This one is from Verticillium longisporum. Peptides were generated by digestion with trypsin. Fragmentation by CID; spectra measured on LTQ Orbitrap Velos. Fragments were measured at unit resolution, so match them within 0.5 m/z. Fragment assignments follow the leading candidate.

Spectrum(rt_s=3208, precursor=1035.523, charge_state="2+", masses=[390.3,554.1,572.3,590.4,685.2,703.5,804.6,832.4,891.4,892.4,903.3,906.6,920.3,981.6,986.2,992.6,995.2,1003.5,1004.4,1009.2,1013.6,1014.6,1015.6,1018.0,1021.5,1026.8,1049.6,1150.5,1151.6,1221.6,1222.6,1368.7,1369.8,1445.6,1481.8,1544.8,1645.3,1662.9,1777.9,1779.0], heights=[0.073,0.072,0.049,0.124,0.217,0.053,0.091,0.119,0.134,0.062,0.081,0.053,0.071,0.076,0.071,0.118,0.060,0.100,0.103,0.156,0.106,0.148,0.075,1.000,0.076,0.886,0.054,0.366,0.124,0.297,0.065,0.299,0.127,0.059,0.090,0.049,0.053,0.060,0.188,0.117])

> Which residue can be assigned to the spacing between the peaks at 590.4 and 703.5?
Gap 113.1: leucine or isoleucine (L/I), residue mass 113.1.

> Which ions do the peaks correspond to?
390.3: y4, 590.4: y6, 703.5: y7, 804.6: y8, 891.4: y9, 992.6: y10, 1049.6: y11, 1150.5: y12, 1221.6: y13, 1368.7: y14, 1481.8: y15, 920.3: b8, 1021.5: b9, 832.4: b7-NH3, 903.3: b8-NH3, 1003.5: b9-H2O, 1004.4: b9-NH3, 1662.9: b16-H2O, 1777.9: b17-H2O, 685.2: b6-NH3 or y14++, 1026.8: p-H2O++, 1151.6: y12 13C, 1222.6: y13 13C, 1369.8: y14 13C, 1779.0: b17-H2O 13C

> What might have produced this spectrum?
1) QPFSEIFATGTSTLTVDGAK (confident, 99%)

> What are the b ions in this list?
b8 and b9.

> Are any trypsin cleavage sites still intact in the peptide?
It has none.